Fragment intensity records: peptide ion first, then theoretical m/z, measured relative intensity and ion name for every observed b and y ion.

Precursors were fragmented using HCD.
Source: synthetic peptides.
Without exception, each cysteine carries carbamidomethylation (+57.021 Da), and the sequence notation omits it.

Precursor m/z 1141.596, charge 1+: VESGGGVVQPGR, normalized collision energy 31
```
175.1190|150 y1
329.1932|509 y3
457.2518|260 y4
487.2147|160 b6
556.3202|120 y5
586.2831|250 b7
685.3515|260 b8
813.4101|310 b9
826.4530|120 y9
913.4850|999 y10
```

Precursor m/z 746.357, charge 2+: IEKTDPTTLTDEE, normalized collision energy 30
```
148.0604|594 y1
243.1339|632 b2
277.1030|493 y2
392.1300|367 y3
472.2766|266 b4
493.1776|480 y4
500.2715|164 b9++
587.3035|999 b5
606.2617|266 y5
608.3088|291 b11++
672.8301|164 b12++
707.3094|215 y6
785.4039|278 b7
886.4517|746 b8
905.4099|430 y8
999.5357|582 b9
1100.5834|253 b10
1215.6104|506 b11
1249.5795|253 y11
1344.6530|202 b12
1378.6221|278 y12
```

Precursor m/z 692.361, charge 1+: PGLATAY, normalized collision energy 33
```
155.0815|589 b2
182.0812|60 y1
253.1183|90 y2
268.1656|999 b3
339.2027|729 b4
354.1660|50 y3
425.2031|20 y4
440.2504|190 b5
511.2875|170 b6
```

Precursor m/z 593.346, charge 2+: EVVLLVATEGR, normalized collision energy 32
```
175.1190|40 y1
229.1183|529 b2
232.1404|140 y2
328.1867|390 b3
361.1830|50 y3
441.2708|180 b4
462.2307|200 y4
533.2678|659 y5
554.3548|60 b5
632.3362|999 y6
745.4203|779 y7
858.5043|490 y8
957.5728|310 y9
```

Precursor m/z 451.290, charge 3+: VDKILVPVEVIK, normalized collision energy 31
```
147.1128|240 y1
215.1026|50 b2
260.1969|300 y2
285.1865|20 b5++
342.7182|949 y6++
359.2653|170 y3
456.2816|380 b4
488.3079|400 y4
569.3657|599 b5
587.3763|360 y5
668.4341|220 b6
684.4291|999 y6
783.4974|20 y7
896.5815|20 y8
```

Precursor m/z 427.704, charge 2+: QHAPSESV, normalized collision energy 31
```
118.0863|969 y1
205.1183|999 y2
266.1248|410 b2
337.1619|819 b3
650.2892|170 b6
737.3213|150 b7
```

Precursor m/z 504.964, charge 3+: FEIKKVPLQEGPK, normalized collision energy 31
```
147.1128|169 y1
244.1656|119 y2
277.1183|626 b2
301.1870|271 y3
323.6998|17 b5++
373.2340|203 b6++
384.7162|813 y7++
390.2024|51 b3
421.7604|51 b7++
430.2296|135 y4
434.2504|34 y8++
478.3024|34 b8++
498.2979|135 y9++
518.2973|34 b4
542.3317|17 b9++
558.2882|305 y5
562.3453|356 y10++
606.8530|34 b10++
618.8873|423 y11++
635.3637|119 b11++
646.3923|135 b5
671.3723|271 y6
683.4086|220 y12++
745.4607|220 b6
768.4250|999 y7
867.4935|169 y8
995.5884|135 y9
```